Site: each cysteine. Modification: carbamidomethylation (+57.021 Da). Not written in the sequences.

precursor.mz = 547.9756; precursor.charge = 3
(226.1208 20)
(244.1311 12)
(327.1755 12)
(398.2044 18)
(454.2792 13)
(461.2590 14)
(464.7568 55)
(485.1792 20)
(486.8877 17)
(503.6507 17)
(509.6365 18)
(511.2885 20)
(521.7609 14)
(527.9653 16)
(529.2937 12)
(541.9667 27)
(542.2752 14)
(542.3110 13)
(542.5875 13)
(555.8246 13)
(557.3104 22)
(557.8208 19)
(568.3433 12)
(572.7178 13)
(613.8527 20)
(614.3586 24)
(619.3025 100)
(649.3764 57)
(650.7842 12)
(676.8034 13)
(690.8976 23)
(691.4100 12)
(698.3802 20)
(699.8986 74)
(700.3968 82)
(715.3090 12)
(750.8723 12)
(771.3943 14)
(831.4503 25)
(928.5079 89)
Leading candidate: DKTAIGKPLVSEEVR
Probability correct: 70%
Alternatives: DKTALGKPLVSEEVR, probability 25%
The I/L forms fit the peaks equally well.
Measured neutral mass: 1640.905 Da
Fragment ions for the leading candidate: 226.1208 = b2-H2O | 244.1311 = b2 | 398.2044 = b4-H2O | 464.7568 = y8^2+ | 509.6365 = y14^3+ | 511.2885 = b5-H2O | 529.2937 = b5 | 541.9667 = precursor-H2O^3+ | 542.3110 = precursor-NH3^3+ | 555.8246 = b11^2+ | 557.3104 = y10^2+ | 613.8527 = y11^2+ | 614.3586 = y11^2+ M+1 | 619.3025 = y5 | 649.3764 = y12^2+ | 690.8976 = y13-H2O^2+ | 699.8986 = y13^2+ | 700.3968 = y13^2+ M+1 | 831.4503 = y7 | 928.5079 = y8

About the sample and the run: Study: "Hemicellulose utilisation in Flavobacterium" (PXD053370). Sample source (organism): Flavobacterium sp. F52. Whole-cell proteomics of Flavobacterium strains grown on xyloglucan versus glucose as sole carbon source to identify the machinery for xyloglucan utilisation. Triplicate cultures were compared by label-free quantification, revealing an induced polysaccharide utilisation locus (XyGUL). Recorded for this sample: strain: DSM2064 (UW101); material: whole cells; medium: minimal A medium with glucose. Protease used: trypsin. Measurements were performed with Orbitrap Fusion as the instrument.